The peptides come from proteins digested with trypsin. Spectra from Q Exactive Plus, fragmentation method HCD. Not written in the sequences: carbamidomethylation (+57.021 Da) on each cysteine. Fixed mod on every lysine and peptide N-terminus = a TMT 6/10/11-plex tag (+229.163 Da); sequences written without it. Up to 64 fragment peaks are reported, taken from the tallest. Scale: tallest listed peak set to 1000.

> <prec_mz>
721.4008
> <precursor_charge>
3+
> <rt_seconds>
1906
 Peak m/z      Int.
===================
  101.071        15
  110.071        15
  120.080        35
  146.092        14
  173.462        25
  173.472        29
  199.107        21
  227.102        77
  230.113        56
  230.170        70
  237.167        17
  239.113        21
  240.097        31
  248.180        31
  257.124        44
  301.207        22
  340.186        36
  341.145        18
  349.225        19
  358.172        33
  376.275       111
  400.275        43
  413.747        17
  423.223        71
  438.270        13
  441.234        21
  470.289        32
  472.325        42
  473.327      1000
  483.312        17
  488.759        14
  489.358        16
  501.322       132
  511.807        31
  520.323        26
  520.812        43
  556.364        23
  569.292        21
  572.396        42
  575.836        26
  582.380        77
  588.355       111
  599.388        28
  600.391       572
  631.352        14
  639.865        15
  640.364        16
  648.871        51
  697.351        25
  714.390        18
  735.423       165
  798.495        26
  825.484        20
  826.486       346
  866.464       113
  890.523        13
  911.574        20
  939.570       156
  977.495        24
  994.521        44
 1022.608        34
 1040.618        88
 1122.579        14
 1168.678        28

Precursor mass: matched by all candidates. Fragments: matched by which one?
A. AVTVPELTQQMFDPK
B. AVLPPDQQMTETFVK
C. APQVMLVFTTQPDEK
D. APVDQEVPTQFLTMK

A, AVTVPELTQQMFDPK. Matched b and y ions stand at 16 for A, 3 for B, 2 for C and 2 for D.

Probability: 0.99
Interpreted peaks: 101.071 is immonium Q | 120.080 is immonium F | 199.107 is int(PE-CO) | 227.102 is int(PE) | 230.113 is int(TQ) | 230.170 is whole tag | 237.167 is y2(2+) | 257.124 is int(QQ) | 301.207 is b1 | 340.186 is int(PEL) | 358.172 is int(TQQ) | 376.275 is y1 | 400.275 is b2 | 441.234 is int(PELT) | 473.327 is y2 | 483.312 is b3-H2O | 488.759 is y6-H2O(2+) | 501.322 is b3 | 569.292 is int(PELTQ) | 572.396 is a4 | 582.380 is b4-H2O | 588.355 is y3 | 600.391 is b4 | 697.351 is int(PELTQQ) | 735.423 is y4 | 798.495 is a6 | 826.486 is b6 | 866.464 is y5 | 911.574 is a7 | 939.570 is b7 | 977.495 is y6-NH3 | 994.521 is y6 | 1022.608 is b8-H2O | 1040.618 is b8 | 1122.579 is y7 | 1168.678 is b9